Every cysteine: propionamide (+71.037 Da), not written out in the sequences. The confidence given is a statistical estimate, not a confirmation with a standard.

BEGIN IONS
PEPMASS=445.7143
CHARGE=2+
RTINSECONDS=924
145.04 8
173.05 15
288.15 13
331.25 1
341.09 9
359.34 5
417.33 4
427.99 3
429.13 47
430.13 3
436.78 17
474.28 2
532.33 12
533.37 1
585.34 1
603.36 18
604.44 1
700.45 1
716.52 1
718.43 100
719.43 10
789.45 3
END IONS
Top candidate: TADADELR, 0.99
Mods: none; Chemical formula: C35H59N11O16; Monoisotopic mass: 889.4141 Da; Precursor error: -0.1 ppm; Bonds covered: 5 of 7; Measured neutral mass: 889.414 Da; Stretches of unproven order: E6-R8
Explained peaks:
* 718.43 = y6
* 603.36 = y5
* 436.78 = prec-H2O^2
* 173.05 = b2
* 288.15 = b3
* 532.33 = y4
* 719.43 = y6 M+1
* 341.09 = b4-H2O
* 145.04 = a2
* 359.34 = b4
* 417.33 = y3
* 789.45 = y7
* 474.28 = b5
* 604.44 = y5 M+1
* 533.37 = y4 M+1
* 700.45 = y6-H2O

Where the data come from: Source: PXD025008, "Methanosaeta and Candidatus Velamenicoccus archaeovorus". Sample conditions: run type: fraction series; organism: Methanosaeta and Candidatus Velamenicoccus archaeovorus (enrichment culture); material: cells; medium: methanogenic medium with limonene as carbon source; fraction: gel slice 02. Digestion of the proteins employed trypsin. Note that the data were acquired on LTQ Orbitrap Velos with CID fragmentation. The fragment scans are low resolution (about ±0.5 m/z).